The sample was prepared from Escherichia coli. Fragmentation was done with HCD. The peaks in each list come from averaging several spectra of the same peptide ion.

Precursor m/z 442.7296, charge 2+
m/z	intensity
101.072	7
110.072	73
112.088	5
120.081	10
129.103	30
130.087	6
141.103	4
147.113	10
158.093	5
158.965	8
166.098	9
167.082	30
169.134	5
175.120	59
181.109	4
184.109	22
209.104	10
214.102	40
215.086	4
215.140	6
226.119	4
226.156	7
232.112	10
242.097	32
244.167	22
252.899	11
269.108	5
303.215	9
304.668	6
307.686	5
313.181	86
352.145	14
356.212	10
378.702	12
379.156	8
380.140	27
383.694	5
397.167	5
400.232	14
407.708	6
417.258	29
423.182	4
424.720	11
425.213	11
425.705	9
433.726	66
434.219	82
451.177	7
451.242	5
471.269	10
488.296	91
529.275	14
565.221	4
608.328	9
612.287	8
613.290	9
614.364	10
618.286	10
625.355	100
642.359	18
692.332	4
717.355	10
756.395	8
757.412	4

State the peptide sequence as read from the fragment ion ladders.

Precursor: m/z 442.7296; charge: 2+; neutral mass: 883.445 Da.

The y series is read from the C-terminus and starts from water plus a proton (19.018):
y1 175.120: +156.102 = R
y2 303.215: +128.095 = K
y3 417.258: +114.043 = N
y4 488.296: +71.038 = A
y5 625.355: +137.059 = H
y6 756.395: +131.040 = M
From the final y ion to the full peptide (MH+): 128.06 = Q

The matched peptide reads QMHANKR and has a calculated mass of 883.445 Da.

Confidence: high
Peak annotations:
* 101.072 = a1
* 110.072 = immonium H
* 112.088 = immonium R-NH3
* 158.093 = y1-NH3
* 175.120 = y1
* 181.109 = int(HA-CO)
* 209.104 = int(HA)
* 232.112 = a2
* 242.097 = b2-H2O
* 269.108 = int(MH)
* 303.215 = y2
* 304.668 = y5-NH3++
* 313.181 = y5++
* 378.702 = y6++
* 379.156 = b3-H2O
* 380.140 = b3-NH3
* 397.167 = b3
* 400.232 = y3-NH3
* 417.258 = y3
* 433.726 = precursor-H2O++
* 434.219 = precursor-NH3++
* 451.177 = b4-NH3
* 451.242 = int(HANK)
* 471.269 = y4-NH3
* 488.296 = y4
* 565.221 = b5-NH3
* 608.328 = y5-NH3
* 625.355 = y5
* 692.332 = b6-H2O
* 756.395 = y6